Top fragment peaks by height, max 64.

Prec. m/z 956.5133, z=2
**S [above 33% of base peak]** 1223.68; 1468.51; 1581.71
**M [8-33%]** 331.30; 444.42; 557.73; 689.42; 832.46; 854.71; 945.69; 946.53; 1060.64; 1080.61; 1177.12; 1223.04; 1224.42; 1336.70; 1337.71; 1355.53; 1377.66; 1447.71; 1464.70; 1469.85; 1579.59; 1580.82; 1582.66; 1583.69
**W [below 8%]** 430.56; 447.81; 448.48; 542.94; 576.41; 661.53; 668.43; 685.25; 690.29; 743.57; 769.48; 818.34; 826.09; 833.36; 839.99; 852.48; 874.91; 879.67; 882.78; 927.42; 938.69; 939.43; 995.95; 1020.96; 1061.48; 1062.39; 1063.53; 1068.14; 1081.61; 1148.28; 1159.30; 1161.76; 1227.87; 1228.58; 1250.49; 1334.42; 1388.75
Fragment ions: 331.30: y3 +PSK, 444.42: y4 +L, 685.25: y6 +QL, 832.46: y7 +F, 945.69: y8 +I, 1060.64: y9 +D, 1223.68: y10 +Y, 1336.70: y11 +I, 1464.70: y12 +Q, 1579.59: y13 +D, 854.71: y14^2 +K, 576.41: b5, 689.42: b6 +I, 852.48: b7 +Y, 1080.61: b9 +DI, 1355.53: b11 +FQ, 1468.51: b12 +L, 1581.71: b13 +L, 668.43: y6-NH3, 927.42: y8-H2O, 1447.71: y12-NH3, 1062.39: b9-H2O, 1063.53: b9-NH3, 661.53: a6, 939.43: a8, 690.29: b6 iso1, 833.36: y7 iso1, 946.53: y8 iso1, 1061.48: y9 iso1, 1081.61: b9 iso1, 1582.66: b13 iso1
Peptide: GFKDQIYDIFQLLPSK
Estimated confidence: confident, 99%
PTMs: none
Molecular formula: C91H138N20O25
Theoretical neutral mass: 1911.0142 Da
Mass error: -1.1 ppm
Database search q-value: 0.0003
Protein's organism: Oryza sativa
Order not fixed by the main ion series: G1-F2, P14-K16

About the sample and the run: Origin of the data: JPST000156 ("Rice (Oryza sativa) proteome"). Biological source: Oryza sativa. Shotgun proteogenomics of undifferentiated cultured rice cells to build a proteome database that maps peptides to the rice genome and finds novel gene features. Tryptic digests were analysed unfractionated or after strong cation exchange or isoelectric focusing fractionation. Recorded for this sample: material: undifferentiated cultured cells; extract: tryptic digest. Proteins were proteolysed with trypsin. The instrument used was LTQ Orbitrap. Fragment masses are of low resolution, good to about 0.5 m/z.